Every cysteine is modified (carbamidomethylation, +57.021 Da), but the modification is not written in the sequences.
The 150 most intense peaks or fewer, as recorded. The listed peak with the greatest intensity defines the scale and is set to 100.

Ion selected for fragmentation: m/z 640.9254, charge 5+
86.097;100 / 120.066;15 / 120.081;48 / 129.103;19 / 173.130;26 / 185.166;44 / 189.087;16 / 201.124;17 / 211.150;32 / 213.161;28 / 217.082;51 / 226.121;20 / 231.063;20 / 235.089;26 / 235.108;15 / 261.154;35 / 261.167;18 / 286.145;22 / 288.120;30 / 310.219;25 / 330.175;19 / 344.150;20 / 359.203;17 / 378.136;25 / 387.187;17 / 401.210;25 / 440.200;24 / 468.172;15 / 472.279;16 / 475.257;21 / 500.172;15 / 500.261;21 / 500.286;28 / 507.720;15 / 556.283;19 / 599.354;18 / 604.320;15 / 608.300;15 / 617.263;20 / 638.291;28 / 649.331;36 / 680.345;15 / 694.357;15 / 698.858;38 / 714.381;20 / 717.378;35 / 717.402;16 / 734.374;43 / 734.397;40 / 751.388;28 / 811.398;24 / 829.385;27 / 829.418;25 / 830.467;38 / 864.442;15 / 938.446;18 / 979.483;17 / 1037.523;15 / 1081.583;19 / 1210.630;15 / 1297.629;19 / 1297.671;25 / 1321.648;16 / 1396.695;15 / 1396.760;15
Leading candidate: VLTDAVDDITSIDDFLAVSENHILEDVNK
P(correct): 0.99
Modifications: none; Molecular formula: C139H222N34O52; Share of listed intensity explained: 52%; Bond coverage: 14 of 28; Protein match: Catenin alpha-1 (CTNNA1, P35221); Position in protein: 497-525; Organism: Homo sapiens; Neutral mass: 3199.591 Da
Assignments:
imm. L/I	86.097
internal TD	217.082
imm. F	120.081
a(2)	185.166
y(13)²⁺	734.374
y(12)²⁺	698.858
y(7)	830.467
y(11)²⁺	649.331
y(2)	261.154
y(6)	717.378
internal TDA	288.120
b(2)	213.161
b(8)	829.385
internal SI-CO	173.130
b(8)-H2O	811.398
y(4)	475.257
b(7)	714.381
internal DD	231.063
y(11)	1297.629
y(9)	1081.583
y(1)-H2O	129.103
internal SI	201.124
internal TDAV	387.187
y(17)²⁺	979.483
internal TS	189.087
y(15)²⁺	864.442
y(10)	1210.630
y(12)	1396.695

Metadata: The sample was prepared from Homo sapiens. Experimental condition: strain: 585A1 induced pluripotent stem cell line; material: cells. The digesting enzyme was trypsin. Spectra from TripleTOF 5600.